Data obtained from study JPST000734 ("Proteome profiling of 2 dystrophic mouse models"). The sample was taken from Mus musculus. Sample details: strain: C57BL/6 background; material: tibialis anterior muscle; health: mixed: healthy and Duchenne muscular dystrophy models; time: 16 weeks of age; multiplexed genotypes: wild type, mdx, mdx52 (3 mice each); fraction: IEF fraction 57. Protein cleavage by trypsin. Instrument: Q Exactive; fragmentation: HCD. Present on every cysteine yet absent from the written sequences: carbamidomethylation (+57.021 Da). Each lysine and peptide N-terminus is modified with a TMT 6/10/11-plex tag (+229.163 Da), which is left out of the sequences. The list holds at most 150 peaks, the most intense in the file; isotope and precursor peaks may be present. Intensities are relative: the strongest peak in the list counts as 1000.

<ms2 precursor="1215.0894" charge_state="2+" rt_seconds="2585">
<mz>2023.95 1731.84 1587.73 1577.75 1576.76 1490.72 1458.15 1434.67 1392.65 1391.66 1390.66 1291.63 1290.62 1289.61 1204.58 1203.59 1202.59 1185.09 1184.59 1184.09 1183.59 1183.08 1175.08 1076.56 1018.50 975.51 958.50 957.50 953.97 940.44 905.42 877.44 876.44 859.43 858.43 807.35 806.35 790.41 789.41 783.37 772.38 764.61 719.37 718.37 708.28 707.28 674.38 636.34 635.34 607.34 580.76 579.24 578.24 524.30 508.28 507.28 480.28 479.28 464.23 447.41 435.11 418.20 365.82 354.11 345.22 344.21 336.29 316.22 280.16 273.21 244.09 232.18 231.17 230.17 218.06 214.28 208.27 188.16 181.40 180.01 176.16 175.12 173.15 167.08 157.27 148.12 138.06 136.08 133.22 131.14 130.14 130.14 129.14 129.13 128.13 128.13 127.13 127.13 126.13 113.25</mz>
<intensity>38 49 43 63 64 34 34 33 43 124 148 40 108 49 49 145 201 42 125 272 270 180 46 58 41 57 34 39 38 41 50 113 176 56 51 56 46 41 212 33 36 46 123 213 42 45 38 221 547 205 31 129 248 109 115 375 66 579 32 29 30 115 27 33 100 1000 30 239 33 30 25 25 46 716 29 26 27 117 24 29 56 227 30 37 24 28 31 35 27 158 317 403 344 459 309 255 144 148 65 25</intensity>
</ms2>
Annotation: 126.13 [reporter ion] | 127.13 [reporter ion] | 127.13 [reporter ion] | 128.13 [reporter ion] | 128.13 [reporter ion] | 129.13 [reporter ion] | 129.14 [reporter ion] | 130.14 [reporter ion] | 130.14 [reporter ion] | 131.14 [reporter ion] | 136.08 [imm Y] | 175.12 [y1] | 218.06 [int(CG)] | 230.17 [intact tag] | 231.17 [intact tag isotope] | 244.09 [int(GGE)] | 316.22 [a1] | 344.21 [b1] | 345.22 [b1 isotope] | 418.20 [y4] | 479.28 [a2] | 480.28 [a2 isotope] | 507.28 [b2] | 508.28 [b2 isotope] | 578.24 [y5] | 579.24 [y5 isotope] | 607.34 [a3] | 635.34 [b3] | 636.34 [b3 isotope] | 707.28 [y6] | 708.28 [y6 isotope] | 718.37 [b4-64] | 719.37 [b4-64 isotope] | 789.41 [b5-64] | 790.41 [b5-64 isotope] | 806.35 [y7] | 876.44 [b6-64] | 877.44 [b6-64 isotope] | 905.42 [y8] | 940.44 [b6] | 975.51 [b7-64] | 1018.50 [y9] | 1076.56 [b8-64] | 1183.08 [p-64^2+] | 1183.59 [p-64^2+ isotope] | 1184.09 [p-64^2+ 2nd isotope] | 1184.59 [p-64^2+ 3rd isotope] | 1202.59 [y11] | 1203.59 [y11 isotope] | 1204.58 [y11 2nd isotope] | 1289.61 [y12] | 1390.66 [y13] | 1391.66 [y13 isotope] | 1576.76 [y15]
Best candidate: NYQM[+15.9949]ASVTSPSLVVECGGER (prob. 99%)
Mods: oxidation on M4 | Chemical formula: C98[13C]4H166N27[15N]O36S2 | Calculated monoisotopic mass: 2428.1566 Da | Mass error: +3.2 ppm | Intensity explained: 85% | Bonds covered: 15 of 19 | Protein match: Myoferlin (Myof, Q69ZN7) | Position in protein: 1305-1324 | Organism: Mus musculus | Precursor neutral mass: 2428.164 Da | Order not shown by the fragments: M4-A5, P10-S11, G17-E19